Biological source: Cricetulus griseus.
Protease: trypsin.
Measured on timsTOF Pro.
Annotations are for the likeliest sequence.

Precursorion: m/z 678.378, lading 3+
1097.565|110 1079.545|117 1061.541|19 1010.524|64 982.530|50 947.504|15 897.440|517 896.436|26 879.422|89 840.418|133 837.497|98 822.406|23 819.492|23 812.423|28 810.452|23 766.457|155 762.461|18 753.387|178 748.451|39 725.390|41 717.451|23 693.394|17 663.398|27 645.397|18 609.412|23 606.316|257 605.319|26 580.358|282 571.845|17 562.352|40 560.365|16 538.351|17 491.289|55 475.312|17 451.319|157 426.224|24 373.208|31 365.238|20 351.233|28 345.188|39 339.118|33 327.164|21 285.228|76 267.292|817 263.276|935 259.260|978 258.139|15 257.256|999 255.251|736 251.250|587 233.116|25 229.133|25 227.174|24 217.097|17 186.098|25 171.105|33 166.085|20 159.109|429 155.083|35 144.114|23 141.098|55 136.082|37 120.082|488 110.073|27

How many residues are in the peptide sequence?
A total of 13 residues.

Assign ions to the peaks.
- y1, 451.319
- y2, 580.358
- y4, 766.457
- y5, 837.497
- b1, 491.289
- b2, 606.316
- b3, 753.387
- b4, 840.418
- b5, 897.440
- b6, 1010.524
- b7, 1097.565
- y2-H2O, 562.352
- y4-H2O, 748.451
- y5-H2O, 819.492
- b4-H2O, 822.406
- b5-H2O, 879.422
- b7-H2O, 1079.545
- a3, 725.390
- a4, 812.423
- a6, 982.530
- F immonium, 120.082

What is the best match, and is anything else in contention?
(+304.21)-WDFSGISVASVEK(+304.21)
Estimated probability: 99%

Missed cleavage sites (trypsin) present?
No missed sites.

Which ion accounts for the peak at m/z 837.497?
m/z 837.497 represents y5, namely the last 5 residues (ASVEK), charge 1+.

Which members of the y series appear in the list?
y1, y2, y4 and y5.